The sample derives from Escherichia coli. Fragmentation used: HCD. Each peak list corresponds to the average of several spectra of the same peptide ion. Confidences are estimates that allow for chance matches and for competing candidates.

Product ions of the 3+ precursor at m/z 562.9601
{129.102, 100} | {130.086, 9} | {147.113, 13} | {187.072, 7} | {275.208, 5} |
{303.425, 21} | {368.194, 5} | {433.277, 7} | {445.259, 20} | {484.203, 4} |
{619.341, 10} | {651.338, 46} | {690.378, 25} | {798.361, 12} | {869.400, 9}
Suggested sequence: ADAKPEADAKAADSAKK
Estimated confidence: 99%
PTMs: none
Calculated mass: 1685.8584 Da
Intensity explained: 93%
Source protein: FKBP-type peptidyl-prolyl cis-trans isomerase FkpA (fkpA, P45523)
Organism: Escherichia coli
Peak annotations: y1+ 147.11 | y2+ 275.21 | y4+ 433.28 | y6+ 619.34 | y7+ 690.38 | y9++ 445.26 | y13++ 651.34 | b2+ 187.07 | b8+ 798.36 | b9+ 869.40 | y1-H2O+ 129.10 | y1-NH3+ 130.09 | b4-H2O+ 368.19 | internal PEADA 484.20